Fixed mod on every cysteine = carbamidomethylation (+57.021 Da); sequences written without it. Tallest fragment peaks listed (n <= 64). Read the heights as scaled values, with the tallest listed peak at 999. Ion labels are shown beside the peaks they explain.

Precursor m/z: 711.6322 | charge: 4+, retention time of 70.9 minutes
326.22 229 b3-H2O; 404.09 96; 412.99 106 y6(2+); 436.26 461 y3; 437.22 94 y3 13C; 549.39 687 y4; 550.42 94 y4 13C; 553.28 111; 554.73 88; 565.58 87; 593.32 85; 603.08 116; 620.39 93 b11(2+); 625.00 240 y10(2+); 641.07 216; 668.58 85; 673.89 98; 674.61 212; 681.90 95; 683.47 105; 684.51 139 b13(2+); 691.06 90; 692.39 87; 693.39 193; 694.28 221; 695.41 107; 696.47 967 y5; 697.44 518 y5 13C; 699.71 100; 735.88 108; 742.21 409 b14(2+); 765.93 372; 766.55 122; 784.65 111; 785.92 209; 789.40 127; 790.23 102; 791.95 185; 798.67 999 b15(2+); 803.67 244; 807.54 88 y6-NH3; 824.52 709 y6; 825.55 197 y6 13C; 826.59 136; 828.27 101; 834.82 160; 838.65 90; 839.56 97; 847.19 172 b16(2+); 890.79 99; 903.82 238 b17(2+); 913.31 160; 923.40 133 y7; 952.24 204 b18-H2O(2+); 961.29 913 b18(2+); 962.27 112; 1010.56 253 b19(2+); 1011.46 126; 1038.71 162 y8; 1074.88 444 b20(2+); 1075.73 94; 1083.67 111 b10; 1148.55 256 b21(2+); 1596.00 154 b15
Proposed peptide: DDLQQIISAVRGADLPIDVQFINFR
Estimated probability: 99%
Mods: none
Monoisotopic mass: 2842.4977 Da
Precursor mass error: +0.7 ppm
Backbone bonds with an ion: 12 of 24
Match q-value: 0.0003
Protein: Nucleotide-binding protein BSU11020 (yitK, O06746)
Protein positions: 139-163
Taxon: Bacillus subtilis
Precursor neutral mass: 2842.500 Da
Order not fixed by the main ion series: D1-V10, G12-A13, N23-R25

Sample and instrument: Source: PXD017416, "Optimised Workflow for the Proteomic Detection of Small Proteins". The sample derives from Bacillus subtilis subsp. subtilis str. 168. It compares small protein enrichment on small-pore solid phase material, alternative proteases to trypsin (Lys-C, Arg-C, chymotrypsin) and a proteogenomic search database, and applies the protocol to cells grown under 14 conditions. The digesting enzyme was trypsin. The fragments were produced by CID. MS2 resolution: low (0.5 m/z tolerance).